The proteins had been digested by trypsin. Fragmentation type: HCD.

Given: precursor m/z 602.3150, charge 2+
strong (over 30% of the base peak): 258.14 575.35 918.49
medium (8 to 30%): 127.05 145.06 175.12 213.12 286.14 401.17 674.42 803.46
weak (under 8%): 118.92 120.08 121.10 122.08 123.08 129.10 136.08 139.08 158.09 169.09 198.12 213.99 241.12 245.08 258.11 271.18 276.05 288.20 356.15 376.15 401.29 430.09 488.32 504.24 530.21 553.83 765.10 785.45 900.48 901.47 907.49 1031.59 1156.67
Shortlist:
  [Carbamidomethyl]-DIDEVSSLLR, probability 65%
  D[Carbamidomethyl]IDEVSSLLR, probability 20%
These differ only in where the modification sits.
Precursor neutral mass: 1202.615 Da
Fragment matches for the first candidate: y8 918.49, a2 258.14, y5 575.35, y7 803.46, y6 674.42, b2 286.14, a1 145.06, y1 175.12, b3 401.17, y4 488.32, y8-H2O 900.48, y2 288.20, y7-H2O 785.45, y2-NH3 271.18, b4 530.21, internal DE 245.08, y3 401.29, y9 1031.59, y8-NH3 901.47, y1-NH3 158.09